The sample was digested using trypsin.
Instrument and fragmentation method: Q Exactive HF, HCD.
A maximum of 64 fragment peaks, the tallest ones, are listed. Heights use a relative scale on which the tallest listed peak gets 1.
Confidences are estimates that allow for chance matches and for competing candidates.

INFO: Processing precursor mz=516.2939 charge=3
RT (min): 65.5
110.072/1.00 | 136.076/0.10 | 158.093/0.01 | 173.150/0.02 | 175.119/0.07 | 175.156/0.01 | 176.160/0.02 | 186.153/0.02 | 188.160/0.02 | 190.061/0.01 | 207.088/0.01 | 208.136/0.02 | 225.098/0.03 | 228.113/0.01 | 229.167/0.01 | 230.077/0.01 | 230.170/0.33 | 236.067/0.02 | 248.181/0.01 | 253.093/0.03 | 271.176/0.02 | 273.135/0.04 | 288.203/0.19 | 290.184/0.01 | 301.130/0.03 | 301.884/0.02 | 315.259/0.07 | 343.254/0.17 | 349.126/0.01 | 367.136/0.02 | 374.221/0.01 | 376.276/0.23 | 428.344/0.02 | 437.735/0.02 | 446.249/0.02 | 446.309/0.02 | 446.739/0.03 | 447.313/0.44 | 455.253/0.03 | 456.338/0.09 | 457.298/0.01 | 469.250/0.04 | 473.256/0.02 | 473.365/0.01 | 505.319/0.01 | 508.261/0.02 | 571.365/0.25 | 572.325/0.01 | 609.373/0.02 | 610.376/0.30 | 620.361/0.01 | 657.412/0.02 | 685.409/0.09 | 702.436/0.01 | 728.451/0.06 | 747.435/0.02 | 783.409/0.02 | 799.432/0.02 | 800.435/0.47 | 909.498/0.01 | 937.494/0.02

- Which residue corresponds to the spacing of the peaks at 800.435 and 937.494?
  They sit 137.059 apart, and that matches histidine (H) (residue mass 137.059).

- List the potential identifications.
  [+229.1629]-LIDNDHYAK[+229.1629]
Estimated confidence: very high, 99%

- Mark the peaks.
  110.072 [imm(H)] | 136.076 [imm(Y)] | 225.098 [int DH-28] | 230.077 [int DN] | 230.170 [whole tag] | 253.093 [int DH] | 273.135 [int HY-28] | 301.130 [int HY] | 315.259 [a1] | 343.254 [b1] | 367.136 [int NDH] | 374.221 [y4^2+] | 376.276 [y1] | 428.344 [a2] | 447.313 [y2] | 456.338 [b2] | 469.250 [b6^2+] | 571.365 [b3] | 610.376 [y3] | 657.412 [a4] | 685.409 [b4] | 747.435 [y4] | 783.409 [b5-17] | 800.435 [b5] | 909.498 [a6] | 937.494 [b6]

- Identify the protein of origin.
  Spectrin alpha chain, erythrocytic 1 (Spta1, P08032), residues 1458 to 1466.